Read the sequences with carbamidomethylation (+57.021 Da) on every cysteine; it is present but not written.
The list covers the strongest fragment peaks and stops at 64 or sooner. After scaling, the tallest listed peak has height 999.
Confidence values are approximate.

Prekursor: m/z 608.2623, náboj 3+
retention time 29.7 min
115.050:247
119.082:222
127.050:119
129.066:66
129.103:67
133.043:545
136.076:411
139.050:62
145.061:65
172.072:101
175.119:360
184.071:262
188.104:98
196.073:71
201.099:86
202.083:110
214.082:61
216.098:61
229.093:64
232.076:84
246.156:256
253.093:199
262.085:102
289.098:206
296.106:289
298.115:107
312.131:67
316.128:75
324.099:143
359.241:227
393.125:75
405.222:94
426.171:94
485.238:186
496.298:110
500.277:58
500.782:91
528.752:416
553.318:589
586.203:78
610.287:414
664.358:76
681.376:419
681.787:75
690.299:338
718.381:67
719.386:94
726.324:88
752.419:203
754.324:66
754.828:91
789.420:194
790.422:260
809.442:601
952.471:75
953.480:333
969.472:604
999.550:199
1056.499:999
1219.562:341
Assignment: GGGGSGACYSCGAQGHLAR 99%
Chemical formula: C71H111N27O26S2; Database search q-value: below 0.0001; Species: Solanum lycopersicum; Order taken from the database: G6-A7
Peak identities:
115.050:247 b2
119.082:222 none
127.050:119 int. GS-H2O
129.066:66 int. GA
129.103:67 none
133.043:545 imm. C(cam)
136.076:411 imm. Y
139.050:62 none
145.061:65 int. GS
172.072:101 b3
175.119:360 y1
184.071:262 int. GGS-H2O
188.104:98 none
196.073:71 none
201.099:86 a4
202.083:110 int. GGS
214.082:61 none
216.098:61 int. SGA
229.093:64 b4
232.076:84 int. AC
246.156:256 y2
253.093:199 none
262.085:102 none
289.098:206 int. GAC
296.106:289 int. CY-CO
298.115:107 b5-H2O
312.131:67 none
316.128:75 b5
324.099:143 int. CY
359.241:227 y3
393.125:75 none
405.222:94 y8(2+)
426.171:94 b7-H2O
485.238:186 y9(2+)
496.298:110 y4
500.277:58 none
500.782:91 none
528.752:416 y10(2+)
553.318:589 y5
586.203:78 b8-H2O
610.287:414 y11(2+)
664.358:76 y6-NH3
681.376:419 y6
681.787:75 y12-NH3(2+)
690.299:338 y12(2+)
718.381:67 none
719.386:94 none
726.324:88 none
752.419:203 y7
754.324:66 y14(2+)
754.828:91 y14(2+) 13C
789.420:194 none
790.422:260 none
809.442:601 y8
952.471:75 none
953.480:333 none
969.472:604 y9
999.550:199 none
1056.499:999 y10
1219.562:341 y11

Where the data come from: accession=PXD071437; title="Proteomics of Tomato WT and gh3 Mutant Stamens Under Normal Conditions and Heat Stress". Taxon: Solanum lycopersicum. Digestion: trypsin. Which instrument? Q Exactive.